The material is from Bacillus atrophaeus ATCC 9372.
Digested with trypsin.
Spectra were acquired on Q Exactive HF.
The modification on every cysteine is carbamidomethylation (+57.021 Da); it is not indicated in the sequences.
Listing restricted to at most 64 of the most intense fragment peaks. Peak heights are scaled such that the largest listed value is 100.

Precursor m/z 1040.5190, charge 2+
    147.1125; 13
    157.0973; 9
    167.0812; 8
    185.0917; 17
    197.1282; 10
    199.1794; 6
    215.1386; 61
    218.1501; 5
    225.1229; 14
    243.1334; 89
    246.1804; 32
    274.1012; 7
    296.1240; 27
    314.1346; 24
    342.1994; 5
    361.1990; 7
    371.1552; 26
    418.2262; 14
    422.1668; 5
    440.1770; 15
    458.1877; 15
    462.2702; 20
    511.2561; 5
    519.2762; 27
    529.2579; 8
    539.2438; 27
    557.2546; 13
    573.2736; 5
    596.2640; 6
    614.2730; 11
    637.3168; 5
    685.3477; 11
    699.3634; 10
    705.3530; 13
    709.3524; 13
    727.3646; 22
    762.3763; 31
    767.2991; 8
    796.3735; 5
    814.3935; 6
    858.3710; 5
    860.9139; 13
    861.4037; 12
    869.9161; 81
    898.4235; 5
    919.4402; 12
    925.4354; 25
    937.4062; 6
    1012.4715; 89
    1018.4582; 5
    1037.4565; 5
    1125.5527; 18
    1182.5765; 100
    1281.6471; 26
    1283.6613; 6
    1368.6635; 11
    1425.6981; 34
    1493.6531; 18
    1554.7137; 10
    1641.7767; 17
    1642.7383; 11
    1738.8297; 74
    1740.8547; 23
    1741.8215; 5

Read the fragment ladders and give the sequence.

The precursor ion at m/z 1040.5190 carries charge 2+, so its neutral mass is 2079.023 Da.

y series (read from the C-terminus; start 19.018, water plus a proton):
y1 147.1125: +128.0947 = K
y2 246.1804: +99.0679 = V
y4 418.2262: +172.0458 = maybe D + G; order not shown
y5 519.2762: +101.0500 = T
y6 705.3530: +186.0768 = W
y7 762.3763: +57.0233 = G
y8 925.4354: +163.0591 = Y
y9 1012.4715: +87.0361 = S
y10 1125.5527: +113.0812 = L/I
y11 1182.5765: +57.0238 = G
y12 1281.6471: +99.0706 = V
y13 1368.6635: +87.0164 = S
y14 1425.6981: +57.0346 = G
y16 1641.7767: +216.0786 = maybe D + T, or E + S; order not shown
y17 1738.8297: +97.0530 = P
Last y ion to MH+: 341.20 = a gap (residues unknown)

b series | from N-terminus | start H+ (1.007):
b2 243.1334: +242.1261 = maybe E + L/I, or K + N; order not shown
b3 342.1994: +99.0660 = V

These singly charged ions give only part of the sequence: [242.1261 Da]VP[216.0786 Da]GSVGLSYGWT[172.0458 Da]VK. I and L are not distinguished.

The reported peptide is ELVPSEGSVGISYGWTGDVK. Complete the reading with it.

242.1261: EL, 242.127 by calculation
216.0786: SE, 216.075 by calculation
172.0458: GD, 172.048 by calculation
Peptide mass: 2079.016 Da (calculated).

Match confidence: 0.99
Labelled peaks:
147.11  y1
157.10  int(VG)
167.08  int(PS-H2O)
185.09  int(PS)
197.13  int(VP)
215.14  a2
225.12  b2-H2O
243.13  b2
246.18  y2
274.10  int(SEG)
296.12  int(PSE-H2O)
314.13  int(PSE)
342.20  b3
371.16  int(PSEG)
418.23  y4
458.19  int(PSEGS)
519.28  y5
557.25  int(PSEGSV)
637.32  b6-H2O
705.35  y6
762.38  y7
860.91  y17-H2O++
861.40  y17-NH3++
869.92  y17++
919.44  y18++
925.44  y8
1012.47  y9
1125.55  y10
1182.58  y11
1281.65  y12
1368.66  y13
1425.70  y14
1641.78  y16
1738.83  y17